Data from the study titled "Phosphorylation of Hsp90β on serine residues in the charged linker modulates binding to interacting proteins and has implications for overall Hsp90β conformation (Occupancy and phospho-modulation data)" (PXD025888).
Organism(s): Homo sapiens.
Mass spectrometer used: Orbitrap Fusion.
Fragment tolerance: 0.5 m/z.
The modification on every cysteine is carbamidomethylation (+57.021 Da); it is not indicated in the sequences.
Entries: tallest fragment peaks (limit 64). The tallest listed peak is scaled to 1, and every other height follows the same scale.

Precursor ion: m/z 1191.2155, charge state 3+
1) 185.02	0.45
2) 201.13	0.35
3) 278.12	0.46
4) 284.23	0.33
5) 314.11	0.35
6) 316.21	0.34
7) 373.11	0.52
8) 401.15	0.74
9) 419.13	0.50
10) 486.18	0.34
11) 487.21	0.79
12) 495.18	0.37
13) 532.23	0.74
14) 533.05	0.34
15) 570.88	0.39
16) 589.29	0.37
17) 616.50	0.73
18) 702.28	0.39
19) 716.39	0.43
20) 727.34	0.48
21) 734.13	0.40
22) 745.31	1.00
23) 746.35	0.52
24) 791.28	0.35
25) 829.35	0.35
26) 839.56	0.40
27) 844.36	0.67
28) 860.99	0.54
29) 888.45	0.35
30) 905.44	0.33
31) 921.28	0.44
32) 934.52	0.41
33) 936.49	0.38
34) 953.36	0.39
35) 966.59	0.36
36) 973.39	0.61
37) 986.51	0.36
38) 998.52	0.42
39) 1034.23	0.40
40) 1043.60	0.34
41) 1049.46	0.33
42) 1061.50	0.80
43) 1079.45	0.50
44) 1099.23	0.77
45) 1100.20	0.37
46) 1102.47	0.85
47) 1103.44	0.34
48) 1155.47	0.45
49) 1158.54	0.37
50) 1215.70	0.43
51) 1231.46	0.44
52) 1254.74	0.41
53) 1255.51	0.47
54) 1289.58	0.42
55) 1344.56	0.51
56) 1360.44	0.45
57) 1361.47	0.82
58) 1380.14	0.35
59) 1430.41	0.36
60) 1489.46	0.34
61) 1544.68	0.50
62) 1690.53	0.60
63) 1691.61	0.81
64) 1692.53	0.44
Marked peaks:
- 185.02: y1+
- 373.11: y3+
- 419.13: b4+
- 487.21: y4+
- 532.23: b5+
- 533.05: b5+ isotope
- 702.28: b7+
- 745.31: y6+
- 746.35: y6+ isotope
- 844.36: y7+
- 936.49: b9+
- 973.39: y8+
- 1049.46: b10+
- 1102.47: y9+
- 1103.44: y9+ isotope
- 1231.46: y10+
- 1360.44: y11+
- 1489.46: y12+
- 1690.53: y14+
Ranking: {"SDSEIIGYALDTLYNIISNEEEEEVEENSTR[+10.0083]": 0.99}
Mods: a heavy SILAC label on R31
Elemental formula: C144[13C]6H233N33[15N]4O63
Theoretical neutral mass: 3570.6249 Da
Precursor error: -0.1 ppm
Intensity explained: 34%
Backbone bonds with an ion: 16 of 30
From protein: General vesicular transport factor p115 (USO1, O60763)
Protein positions: 74-104
Organism: Homo sapiens
Precursor neutral mass: 3570.625 Da